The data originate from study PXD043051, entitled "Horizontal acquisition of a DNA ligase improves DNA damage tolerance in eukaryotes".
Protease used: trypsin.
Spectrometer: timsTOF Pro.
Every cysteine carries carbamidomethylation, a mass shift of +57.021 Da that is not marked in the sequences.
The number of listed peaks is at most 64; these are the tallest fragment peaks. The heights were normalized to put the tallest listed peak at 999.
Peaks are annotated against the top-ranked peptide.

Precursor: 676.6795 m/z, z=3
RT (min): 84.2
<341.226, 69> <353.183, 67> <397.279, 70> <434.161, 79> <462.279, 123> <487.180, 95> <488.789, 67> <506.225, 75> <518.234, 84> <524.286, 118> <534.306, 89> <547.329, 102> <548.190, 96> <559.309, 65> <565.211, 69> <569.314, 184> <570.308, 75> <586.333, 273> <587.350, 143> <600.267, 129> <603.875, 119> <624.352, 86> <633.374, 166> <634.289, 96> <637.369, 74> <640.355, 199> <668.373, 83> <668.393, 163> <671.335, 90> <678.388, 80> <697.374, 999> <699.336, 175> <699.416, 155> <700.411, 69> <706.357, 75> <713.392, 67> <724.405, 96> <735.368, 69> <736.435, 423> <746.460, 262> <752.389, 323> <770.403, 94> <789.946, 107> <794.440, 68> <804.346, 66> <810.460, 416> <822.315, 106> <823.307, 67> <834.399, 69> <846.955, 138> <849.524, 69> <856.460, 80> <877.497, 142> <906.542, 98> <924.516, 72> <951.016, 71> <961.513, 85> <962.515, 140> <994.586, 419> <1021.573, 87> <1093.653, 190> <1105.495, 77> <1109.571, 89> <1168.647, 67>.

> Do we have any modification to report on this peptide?
No modifications to list.

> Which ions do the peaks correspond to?
697.374 [y7+], 994.586 [y10+], 810.460 [y8+], 640.355 [y6+], 1093.653 [y11+], 569.314 [y5+], 668.393 [y13++], 846.955 [y16++], 462.279 [y9++], 603.875 [y12++], 789.946 [y15++], 822.315 [b7+], 547.329 [y11++], 548.190 [b5-NH3+], 487.180 [internal NDQE], 1105.495 [b10+], 565.211 [b5+], 488.789 [y10-H2O++]

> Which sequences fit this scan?
MGFNDQEIVALIGAHSLGR
Certainty: 99%

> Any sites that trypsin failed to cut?
No, none.

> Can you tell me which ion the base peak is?
m/z 697.374 is assigned as y7+, that is, the last 7 residues (GAHSLGR), charge 1+.